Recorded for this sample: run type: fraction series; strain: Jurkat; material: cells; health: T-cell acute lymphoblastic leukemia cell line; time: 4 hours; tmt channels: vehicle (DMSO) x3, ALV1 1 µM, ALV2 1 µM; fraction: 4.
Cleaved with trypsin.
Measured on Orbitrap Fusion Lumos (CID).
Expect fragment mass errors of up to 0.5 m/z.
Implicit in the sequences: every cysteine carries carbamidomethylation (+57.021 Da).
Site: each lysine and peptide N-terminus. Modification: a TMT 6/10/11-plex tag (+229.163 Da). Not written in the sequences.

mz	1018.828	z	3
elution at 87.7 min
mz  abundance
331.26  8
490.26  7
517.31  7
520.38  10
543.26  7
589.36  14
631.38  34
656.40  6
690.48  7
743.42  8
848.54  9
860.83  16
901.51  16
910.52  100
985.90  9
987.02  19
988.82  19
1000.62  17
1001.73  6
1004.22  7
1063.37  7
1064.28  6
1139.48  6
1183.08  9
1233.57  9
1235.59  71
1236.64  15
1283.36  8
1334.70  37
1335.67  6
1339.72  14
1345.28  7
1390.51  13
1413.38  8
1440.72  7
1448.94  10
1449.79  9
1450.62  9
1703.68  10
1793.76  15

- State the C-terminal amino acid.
  R, arginine.

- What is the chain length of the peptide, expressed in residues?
  Length: 26 residues.

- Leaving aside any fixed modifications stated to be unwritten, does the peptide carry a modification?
  No.

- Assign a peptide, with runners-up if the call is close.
  FLVTSATNGDVPCSDTTGIQEDADRR
Reliability: almost certain, 99%

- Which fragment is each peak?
  910.52 [y16 2+], 1235.59 [b10], 1334.70 [b11], 631.38 [y11 2+], 860.83 [y15 2+], 901.51 [y16-H2O 2+], 1236.64 [b10 M+1], 1793.76 [b15], 589.36 [b3], 1339.72 [y25 2+], 1703.68 [y15-NH3], 1233.57 [y23 2+], 848.54 [b6], 1183.08 [y22 2+], 331.26 [y2], 1283.36 [y24 2+], 743.42 [y6-H2O], 1440.72 [b25 2+], 690.48 [b4], 490.26 [b2], 517.31 [y4], 1139.48 [y21 2+], 1335.67 [b11 M+1]